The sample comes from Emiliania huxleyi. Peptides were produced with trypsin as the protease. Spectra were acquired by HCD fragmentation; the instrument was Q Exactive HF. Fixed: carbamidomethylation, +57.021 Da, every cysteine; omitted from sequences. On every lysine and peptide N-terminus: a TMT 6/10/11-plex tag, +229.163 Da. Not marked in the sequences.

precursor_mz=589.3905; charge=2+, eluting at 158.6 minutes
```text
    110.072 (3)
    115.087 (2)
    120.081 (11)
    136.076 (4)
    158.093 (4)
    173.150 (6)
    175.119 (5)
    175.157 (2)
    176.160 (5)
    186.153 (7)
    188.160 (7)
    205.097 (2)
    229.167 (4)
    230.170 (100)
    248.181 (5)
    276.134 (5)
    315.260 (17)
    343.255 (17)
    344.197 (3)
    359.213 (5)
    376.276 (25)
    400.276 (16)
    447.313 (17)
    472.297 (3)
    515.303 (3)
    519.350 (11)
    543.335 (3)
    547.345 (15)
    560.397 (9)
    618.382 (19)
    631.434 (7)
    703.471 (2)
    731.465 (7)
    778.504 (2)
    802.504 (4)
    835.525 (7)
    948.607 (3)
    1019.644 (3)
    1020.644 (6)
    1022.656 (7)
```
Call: LGFALAK - 99%
Modified residues: only the fixed ones | Theoretical neutral mass: 1176.7636 Da | Precursor error: +2.4 ppm | Bond coverage: 6 of 6 | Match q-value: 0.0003 | Source protein: Peptidase A1 domain-containing protein (EMIHUDRAFT_358471, R1BK59) | Residues: 317-323 | Neutral mass: 1176.766 Da | Stretches of unproven order: none
Interpreted peaks:
  120.081 Imm-F
  205.097 int GF
  230.170 whole tag
  276.134 int GFA
  315.260 a_1
  343.255 b_1
  376.276 y_1
  400.276 b_2
  447.313 y_2
  519.350 a_3
  547.345 b_3
  560.397 y_3
  618.382 b_4
  631.434 y_4
  703.471 a_5
  731.465 b_5
  778.504 y_5
  802.504 b_6
  835.525 y_6